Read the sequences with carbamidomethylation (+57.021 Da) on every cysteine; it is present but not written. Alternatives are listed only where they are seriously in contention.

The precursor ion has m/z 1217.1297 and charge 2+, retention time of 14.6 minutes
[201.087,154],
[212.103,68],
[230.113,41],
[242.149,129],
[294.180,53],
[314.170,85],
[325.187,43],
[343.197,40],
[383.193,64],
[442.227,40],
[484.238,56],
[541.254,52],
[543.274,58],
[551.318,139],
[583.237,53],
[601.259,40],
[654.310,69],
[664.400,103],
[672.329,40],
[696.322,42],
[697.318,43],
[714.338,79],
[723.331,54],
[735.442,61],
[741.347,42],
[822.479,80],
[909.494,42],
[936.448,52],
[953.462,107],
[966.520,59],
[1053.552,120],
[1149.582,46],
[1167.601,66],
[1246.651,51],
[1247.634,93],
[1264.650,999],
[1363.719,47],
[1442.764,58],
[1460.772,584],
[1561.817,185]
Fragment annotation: 294.180 is y(2), 551.318 is y(5), 664.400 is y(6), 735.442 is y(7), 822.479 is y(8), 909.494 is y(9), 966.520 is y(10), 1053.552 is y(11), 1167.601 is y(12), 1264.650 is y(13), 1363.719 is y(14), 1460.772 is y(15), 1561.817 is y(16), 201.087 is b(2), 314.170 is b(3), 442.227 is b(4), 543.274 is b(5), 672.329 is b(6), 1149.582 is y(12)-H2O, 1246.651 is y(13)-H2O, 1247.634 is y(13)-NH3, 1442.764 is y(15)-H2O, 654.310 is b(6)-H2O, 741.347 is b(7)-H2O, 212.103 is int PN, 230.113 is int QT, 242.149 is int LQ, 325.187 is int LQT-H2O, 343.197 is int LQT
Candidates, best first: {"AELQTESLTPVPNSGSSALGSLFK": "confident"}
PTMs: none
Elemental formula: C106H173N27O38
Calculated mass: 2432.2435 Da
Mass error: +0.6 ppm
Intensity explained: 85%
Bond coverage: 18 of 23
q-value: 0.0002
Neutral mass: 2432.245 Da
Order taken from the database: A1-E2, S7-L8, G20-L22, F23-K24

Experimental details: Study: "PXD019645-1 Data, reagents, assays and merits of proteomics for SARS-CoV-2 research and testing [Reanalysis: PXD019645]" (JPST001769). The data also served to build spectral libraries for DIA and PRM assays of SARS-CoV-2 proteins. Digestion protease: trypsin. The mass spectrometer was Orbitrap Fusion Lumos.